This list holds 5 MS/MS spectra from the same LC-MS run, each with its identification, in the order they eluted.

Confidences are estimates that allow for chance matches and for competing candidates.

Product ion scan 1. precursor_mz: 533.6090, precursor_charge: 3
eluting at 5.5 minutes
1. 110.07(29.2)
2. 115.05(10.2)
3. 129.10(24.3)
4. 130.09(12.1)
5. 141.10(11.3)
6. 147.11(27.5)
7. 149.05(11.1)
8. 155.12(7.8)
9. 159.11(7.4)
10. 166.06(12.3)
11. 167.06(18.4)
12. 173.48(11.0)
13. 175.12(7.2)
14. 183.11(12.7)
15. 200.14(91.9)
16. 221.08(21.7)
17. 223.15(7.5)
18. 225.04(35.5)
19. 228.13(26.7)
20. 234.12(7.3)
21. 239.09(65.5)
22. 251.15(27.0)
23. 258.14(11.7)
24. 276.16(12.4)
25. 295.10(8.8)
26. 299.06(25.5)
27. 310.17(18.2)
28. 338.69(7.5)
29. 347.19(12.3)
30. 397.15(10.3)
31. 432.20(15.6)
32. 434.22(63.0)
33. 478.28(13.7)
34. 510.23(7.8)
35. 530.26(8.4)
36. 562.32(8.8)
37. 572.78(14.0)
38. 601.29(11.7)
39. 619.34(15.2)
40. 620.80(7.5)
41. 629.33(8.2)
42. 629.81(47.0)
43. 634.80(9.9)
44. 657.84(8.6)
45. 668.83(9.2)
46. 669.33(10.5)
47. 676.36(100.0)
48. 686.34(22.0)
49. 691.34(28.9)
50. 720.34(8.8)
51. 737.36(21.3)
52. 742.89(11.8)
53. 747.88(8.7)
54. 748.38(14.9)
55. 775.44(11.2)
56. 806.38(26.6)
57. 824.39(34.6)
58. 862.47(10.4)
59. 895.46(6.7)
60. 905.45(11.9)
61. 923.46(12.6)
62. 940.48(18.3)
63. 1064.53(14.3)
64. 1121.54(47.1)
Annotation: 110.07 is immonium H | 129.10 is y1-H2O | 130.09 is y1-NH3 | 147.11 is y1 | 200.14 is a2 | 223.15 is internal-IH-CO | 228.13 is b2 | 251.15 is internal-IH | 258.14 is y2-H2O | 276.16 is y2 | 338.69 is y5 2+ | 347.19 is y3 | 397.15 is internal-HGSD | 434.22 is y4 | 478.28 is b4 | 530.26 is internal-K[+114.0429]SAE | 620.80 is y11-H2O 2+ | 629.81 is y11 2+ | 676.36 is y5 | 686.34 is y12 2+ | 737.36 is b7 | 742.89 is y13 2+ | 806.38 is b8-H2O | 824.39 is b8 | 862.47 is y7 | 895.46 is a9 | 905.45 is b9-H2O | 923.46 is b9 | 1064.53 is y9 | 1121.54 is y10
What it could be:
1. NIIHGSDSVK[+114.0429]SAEK, 0.99
Modifications: a diglycine remnant of ubiquitin on K10 | Molecular formula: C66H111N21O25 | Matched intensity: 60% | Measured neutral mass: 1597.805 Da

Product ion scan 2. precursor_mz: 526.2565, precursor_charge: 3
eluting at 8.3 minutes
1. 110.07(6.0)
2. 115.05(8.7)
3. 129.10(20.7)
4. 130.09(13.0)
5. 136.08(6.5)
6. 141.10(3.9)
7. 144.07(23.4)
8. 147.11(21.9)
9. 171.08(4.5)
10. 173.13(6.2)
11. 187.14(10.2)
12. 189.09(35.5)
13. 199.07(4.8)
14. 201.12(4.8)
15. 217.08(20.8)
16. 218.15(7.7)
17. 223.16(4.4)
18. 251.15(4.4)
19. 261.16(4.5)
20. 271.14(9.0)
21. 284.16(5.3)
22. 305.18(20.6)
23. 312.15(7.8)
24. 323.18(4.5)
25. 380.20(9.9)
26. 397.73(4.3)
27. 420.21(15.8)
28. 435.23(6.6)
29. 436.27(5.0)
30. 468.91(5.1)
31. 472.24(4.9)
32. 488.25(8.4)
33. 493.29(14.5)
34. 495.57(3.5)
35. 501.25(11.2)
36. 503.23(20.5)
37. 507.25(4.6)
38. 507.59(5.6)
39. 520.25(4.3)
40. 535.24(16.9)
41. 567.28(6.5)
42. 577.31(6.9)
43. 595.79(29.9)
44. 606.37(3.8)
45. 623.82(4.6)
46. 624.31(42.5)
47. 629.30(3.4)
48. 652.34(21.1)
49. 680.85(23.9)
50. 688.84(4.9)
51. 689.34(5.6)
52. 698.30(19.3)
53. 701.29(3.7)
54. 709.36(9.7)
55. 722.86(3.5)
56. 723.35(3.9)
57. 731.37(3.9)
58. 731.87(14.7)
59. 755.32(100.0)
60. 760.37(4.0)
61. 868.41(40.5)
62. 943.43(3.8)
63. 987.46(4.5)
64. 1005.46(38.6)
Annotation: 110.07 is immonium H | 129.10 is y1-H2O | 130.09 is y1-NH3 | 136.08 is immonium Y | 147.11 is y1 | 189.09 is a2 | 199.07 is b2-H2O | 201.12 is y2-NH3 | 217.08 is b2 | 218.15 is y2 | 223.16 is internal-HI-CO | 251.15 is internal-HI | 305.18 is y3 | 312.15 is b3-H2O | 380.20 is internal-K[+114.0429]H | 420.21 is y4 | 493.29 is internal-IK[+114.0429]H | 503.23 is y9 2+ | 520.25 is precursor-H2O 3+ | 535.24 is y5 | 606.37 is internal-IK[+114.0429]HI | 624.31 is y10 2+ | 680.85 is y11 2+ | 698.30 is y6 | 709.36 is b5 | 722.86 is y12-NH3 2+ | 731.37 is y12 2+ | 755.32 is y7 | 868.41 is y8 | 987.46 is y9-H2O | 1005.46 is y9
What it could be:
1. DTIK[+114.0429]HIGYDDSAK, 0.99
Modifications: a diglycine remnant of ubiquitin on K4 | Molecular formula: C67H105N19O25 | Matched intensity: 69% | Measured neutral mass: 1575.748 Da

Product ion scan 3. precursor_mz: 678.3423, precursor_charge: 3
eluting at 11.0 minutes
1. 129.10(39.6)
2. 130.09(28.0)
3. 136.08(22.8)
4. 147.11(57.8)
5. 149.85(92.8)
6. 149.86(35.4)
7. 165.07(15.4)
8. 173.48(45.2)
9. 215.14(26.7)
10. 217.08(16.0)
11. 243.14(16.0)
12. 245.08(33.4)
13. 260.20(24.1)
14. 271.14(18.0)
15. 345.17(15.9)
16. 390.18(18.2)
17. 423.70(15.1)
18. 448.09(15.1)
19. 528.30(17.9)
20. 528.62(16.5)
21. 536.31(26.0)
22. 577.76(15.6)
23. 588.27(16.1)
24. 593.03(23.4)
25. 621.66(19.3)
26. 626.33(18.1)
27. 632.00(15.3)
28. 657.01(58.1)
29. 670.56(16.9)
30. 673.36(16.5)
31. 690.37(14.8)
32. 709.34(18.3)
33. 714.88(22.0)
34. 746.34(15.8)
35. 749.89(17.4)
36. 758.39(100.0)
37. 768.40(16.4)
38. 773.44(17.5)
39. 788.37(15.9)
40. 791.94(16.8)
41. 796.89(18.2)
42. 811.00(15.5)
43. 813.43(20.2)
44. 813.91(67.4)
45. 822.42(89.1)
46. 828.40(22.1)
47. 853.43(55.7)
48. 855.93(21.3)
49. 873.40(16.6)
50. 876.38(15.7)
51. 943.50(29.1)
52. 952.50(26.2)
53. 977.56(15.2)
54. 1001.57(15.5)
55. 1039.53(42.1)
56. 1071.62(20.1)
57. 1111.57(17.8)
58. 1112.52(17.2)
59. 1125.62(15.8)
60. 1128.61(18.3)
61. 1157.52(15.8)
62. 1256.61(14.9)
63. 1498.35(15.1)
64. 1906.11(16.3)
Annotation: 129.10 is y1-H2O | 130.09 is y1-NH3 | 147.11 is y1 | 260.20 is y2 | 390.18 is b2 | 536.31 is y9 2+ | 657.01 is precursor-CH4SO 3+ | 714.88 is y12 2+ | 758.39 is y13 2+ | 813.91 is y14-NH3 2+ | 822.42 is y14 2+ | 943.50 is y15 2+ | 1071.62 is y9
What it could be:
1. M[+15.9949]K[+114.0429]QSNNEANLREEVLK, 0.90
Modifications: oxidation on M1 and a diglycine remnant of ubiquitin on K2 | Molecular formula: C82H141N27O31S | Matched intensity: 35% | Measured neutral mass: 2032.005 Da

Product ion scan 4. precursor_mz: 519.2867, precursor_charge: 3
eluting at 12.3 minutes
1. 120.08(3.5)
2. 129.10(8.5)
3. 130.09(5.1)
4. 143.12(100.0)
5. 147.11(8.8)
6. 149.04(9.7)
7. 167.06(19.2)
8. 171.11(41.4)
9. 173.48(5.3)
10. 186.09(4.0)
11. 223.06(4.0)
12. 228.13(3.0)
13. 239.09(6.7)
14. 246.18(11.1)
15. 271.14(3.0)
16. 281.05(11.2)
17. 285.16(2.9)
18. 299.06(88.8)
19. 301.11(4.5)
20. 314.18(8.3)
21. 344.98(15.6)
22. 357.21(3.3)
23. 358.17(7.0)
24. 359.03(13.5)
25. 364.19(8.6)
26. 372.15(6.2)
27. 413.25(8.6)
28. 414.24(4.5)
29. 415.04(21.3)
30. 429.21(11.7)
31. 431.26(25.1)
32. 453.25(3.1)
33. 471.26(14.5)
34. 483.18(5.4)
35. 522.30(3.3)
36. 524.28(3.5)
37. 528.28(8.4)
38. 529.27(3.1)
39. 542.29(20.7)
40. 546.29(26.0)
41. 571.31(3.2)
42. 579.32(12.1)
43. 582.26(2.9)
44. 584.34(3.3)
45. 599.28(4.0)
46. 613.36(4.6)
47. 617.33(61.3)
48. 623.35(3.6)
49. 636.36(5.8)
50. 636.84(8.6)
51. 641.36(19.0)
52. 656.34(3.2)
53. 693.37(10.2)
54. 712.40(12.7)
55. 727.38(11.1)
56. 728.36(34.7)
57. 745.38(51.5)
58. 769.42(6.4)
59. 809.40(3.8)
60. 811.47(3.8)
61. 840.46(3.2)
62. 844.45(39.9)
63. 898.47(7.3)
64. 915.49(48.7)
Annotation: 129.10 is y1-H2O | 130.09 is y1-NH3 | 143.12 is a2 | 147.11 is y1 | 171.11 is b2 | 186.09 is internal-GQ | 228.13 is internal-VQ | 246.18 is y2 | 285.16 is internal-GQV | 301.11 is internal-DGQ | 314.18 is internal-K[+114.0429]A | 357.21 is y3-NH3 | 358.17 is internal-DK[+114.0429] | 364.19 is y7-H2O 2+ | 413.25 is y4-H2O | 414.24 is y4-NH3 | 429.21 is internal-DK[+114.0429]A | 431.26 is y4 | 471.26 is internal-LDK[+114.0429] | 528.28 is y5-H2O | 542.29 is internal-LDK[+114.0429]A | 546.29 is y5 | 579.32 is y10 2+ | 613.36 is a5 | 617.33 is y6 | 623.35 is b5-H2O | 641.36 is b5 | 693.37 is y12 2+ | 712.40 is b6 | 727.38 is y7-H2O | 728.36 is y7-NH3 | 745.38 is y7 | 811.47 is b7 | 844.45 is y8 | 898.47 is y9-NH3 | 915.49 is y9
What it could be:
1. AVLDK[+114.0429]AVQADGQVK, 0.99
Modifications: a diglycine remnant of ubiquitin on K5 | Molecular formula: C66H114N20O23 | Matched intensity: 71% | Measured neutral mass: 1554.838 Da

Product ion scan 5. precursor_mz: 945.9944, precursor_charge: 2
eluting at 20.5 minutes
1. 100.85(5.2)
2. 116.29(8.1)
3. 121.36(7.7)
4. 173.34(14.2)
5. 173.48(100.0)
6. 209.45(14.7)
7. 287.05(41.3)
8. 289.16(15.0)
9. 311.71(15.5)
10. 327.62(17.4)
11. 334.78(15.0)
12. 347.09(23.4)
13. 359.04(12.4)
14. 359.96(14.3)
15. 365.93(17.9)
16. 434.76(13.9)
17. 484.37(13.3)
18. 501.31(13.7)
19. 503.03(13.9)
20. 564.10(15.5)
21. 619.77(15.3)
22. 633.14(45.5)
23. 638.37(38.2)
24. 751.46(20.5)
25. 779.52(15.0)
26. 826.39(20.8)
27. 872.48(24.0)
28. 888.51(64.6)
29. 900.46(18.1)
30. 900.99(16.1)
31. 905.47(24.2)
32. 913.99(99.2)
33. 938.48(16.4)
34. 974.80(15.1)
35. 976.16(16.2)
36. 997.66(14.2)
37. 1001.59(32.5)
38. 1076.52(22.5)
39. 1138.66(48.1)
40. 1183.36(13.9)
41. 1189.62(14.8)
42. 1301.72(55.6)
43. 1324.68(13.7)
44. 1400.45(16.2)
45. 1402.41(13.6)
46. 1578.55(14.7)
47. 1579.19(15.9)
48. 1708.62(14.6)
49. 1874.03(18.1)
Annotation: 289.16 is y3 | 501.31 is y5 | 638.37 is y6 | 751.46 is y7 | 826.39 is b8-CH4SO | 872.48 is y16 2+ | 888.51 is y8 | 913.99 is precursor-CH4SO 2+ | 1001.59 is y9 | 1076.52 is b10-CH4SO | 1138.66 is y10 | 1189.62 is b11-CH4SO | 1301.72 is y11
What it could be:
1. M[+15.9949]GAQSVYHLHIHVLGGR, 0.99
Modifications: oxidation on M1 | Molecular formula: C83H131N27O22S | Matched intensity: 41% | Measured neutral mass: 1889.974 Da

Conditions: Sampled organism(s): Mus musculus. Experimental condition: material: liver tissue; health: normal tissue. Enzyme used for proteolysis: trypsin. The mass spectrometer used was Orbitrap Fusion, with HCD as the fragmentation method.